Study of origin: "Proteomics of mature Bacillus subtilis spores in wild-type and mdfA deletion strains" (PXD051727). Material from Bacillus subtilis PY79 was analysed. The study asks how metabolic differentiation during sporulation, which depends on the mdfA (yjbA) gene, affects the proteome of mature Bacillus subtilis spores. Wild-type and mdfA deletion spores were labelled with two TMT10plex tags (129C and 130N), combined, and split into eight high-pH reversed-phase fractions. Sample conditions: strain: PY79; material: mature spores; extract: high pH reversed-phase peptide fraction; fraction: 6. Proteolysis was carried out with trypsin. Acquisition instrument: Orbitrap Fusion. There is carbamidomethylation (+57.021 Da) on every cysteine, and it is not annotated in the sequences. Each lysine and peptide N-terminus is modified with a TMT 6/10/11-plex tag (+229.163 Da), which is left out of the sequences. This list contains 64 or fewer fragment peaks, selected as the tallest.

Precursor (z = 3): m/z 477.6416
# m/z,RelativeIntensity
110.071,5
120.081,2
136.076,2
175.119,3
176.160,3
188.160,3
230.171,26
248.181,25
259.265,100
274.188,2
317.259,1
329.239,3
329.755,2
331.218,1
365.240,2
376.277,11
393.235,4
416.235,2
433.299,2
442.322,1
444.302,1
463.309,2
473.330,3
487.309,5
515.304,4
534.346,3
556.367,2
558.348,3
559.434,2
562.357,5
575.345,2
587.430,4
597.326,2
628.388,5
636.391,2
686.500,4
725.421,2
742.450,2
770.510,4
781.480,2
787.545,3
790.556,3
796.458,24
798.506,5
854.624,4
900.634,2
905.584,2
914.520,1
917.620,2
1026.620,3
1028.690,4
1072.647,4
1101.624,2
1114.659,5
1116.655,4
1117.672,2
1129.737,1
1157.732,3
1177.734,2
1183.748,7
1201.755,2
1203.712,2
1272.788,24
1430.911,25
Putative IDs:
* KLSIQEVR [highly likely, 90%]
Modified residues: only the fixed ones | Chemical formula: C58[13C]8H117N15[15N]2O17 | Calculated mass: 1429.9022 Da | Matched intensity: 18% | Bonds covered: 6 of 7 | Residues the ladder does not order: L2-S3
Annotation:
175.119 → y1
230.171 → tag ion
274.188 → y2
559.434 → a1
587.430 → b1
787.545 → b3
900.634 → b4
1028.690 → b5
1129.737 → a6
1157.732 → b6
1430.911 → prec